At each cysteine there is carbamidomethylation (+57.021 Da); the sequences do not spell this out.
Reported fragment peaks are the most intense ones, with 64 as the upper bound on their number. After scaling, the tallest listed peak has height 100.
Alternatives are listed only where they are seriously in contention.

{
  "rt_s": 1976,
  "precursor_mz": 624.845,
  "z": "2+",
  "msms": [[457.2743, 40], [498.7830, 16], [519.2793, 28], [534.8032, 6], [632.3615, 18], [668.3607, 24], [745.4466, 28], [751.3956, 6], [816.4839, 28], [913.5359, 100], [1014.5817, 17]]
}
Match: YATPALLSADVK
Match confidence: 99%
Molecular formula: C57H93N13O18 | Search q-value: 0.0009 | Neutral mass: 1247.675 Da
Explained peaks: y9 at 913.54; y9++ at 457.27; y7 at 745.45; y8 at 816.48; y5 at 519.28; y6 at 632.36; y10 at 1014.58; y11-NH3++ at 534.80

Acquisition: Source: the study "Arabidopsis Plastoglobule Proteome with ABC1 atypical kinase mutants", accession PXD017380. The sample was taken from Arabidopsis thaliana. Proteins were digested with trypsin. The peptides were measured on Q Exactive.